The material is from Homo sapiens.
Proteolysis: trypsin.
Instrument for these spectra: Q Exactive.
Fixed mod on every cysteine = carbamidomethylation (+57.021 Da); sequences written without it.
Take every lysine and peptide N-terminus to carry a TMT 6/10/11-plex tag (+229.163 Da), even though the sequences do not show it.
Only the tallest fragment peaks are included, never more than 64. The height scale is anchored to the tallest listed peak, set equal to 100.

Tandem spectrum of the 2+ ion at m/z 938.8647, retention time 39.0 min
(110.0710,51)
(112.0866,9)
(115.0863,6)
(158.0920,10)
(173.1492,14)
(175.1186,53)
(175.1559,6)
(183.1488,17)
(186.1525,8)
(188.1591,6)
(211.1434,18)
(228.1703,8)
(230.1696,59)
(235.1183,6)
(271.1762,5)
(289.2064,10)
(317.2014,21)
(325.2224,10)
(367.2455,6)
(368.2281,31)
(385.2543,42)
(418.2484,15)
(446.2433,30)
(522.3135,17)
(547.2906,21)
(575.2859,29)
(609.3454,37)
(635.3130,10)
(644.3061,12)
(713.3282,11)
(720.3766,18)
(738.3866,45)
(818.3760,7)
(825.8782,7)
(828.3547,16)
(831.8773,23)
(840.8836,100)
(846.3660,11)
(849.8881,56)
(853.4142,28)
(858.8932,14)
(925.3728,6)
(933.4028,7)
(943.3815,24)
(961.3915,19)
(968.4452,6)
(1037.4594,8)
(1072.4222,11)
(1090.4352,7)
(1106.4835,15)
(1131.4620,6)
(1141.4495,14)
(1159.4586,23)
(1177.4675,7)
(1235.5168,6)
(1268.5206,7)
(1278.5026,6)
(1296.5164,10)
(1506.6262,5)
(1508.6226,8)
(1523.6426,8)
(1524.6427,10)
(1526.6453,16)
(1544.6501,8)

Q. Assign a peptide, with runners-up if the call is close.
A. SEES[+79.9663]S[+79.9663]DDESHPLR (confident, 98%)

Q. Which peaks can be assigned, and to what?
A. {"imm(H)": 110.0710, "imm(R-NH3)": 112.0866, "y1-NH3": 158.0920, "y1": 175.1186, "int. PL-CO": 183.1488, "int. PL": 211.1434, "whole tag": 230.1696, "int. HP": 235.1183, "y2-NH3": 271.1762, "a1": 289.2064, "b1": 317.2014, "y3-H2O": 367.2455, "y3-NH3": 368.2281, "y3": 385.2543, "a2": 418.2484, "b2": 446.2433, "y4": 522.3135, "a3": 547.2906, "b3": 575.2859, "y5": 609.3454, "b4-H3PO4": 644.3061, "y6-H2O": 720.3766, "y6": 738.3866, "y7": 853.4142, "y8": 968.4452, "y9-H3PO4": 1037.4594}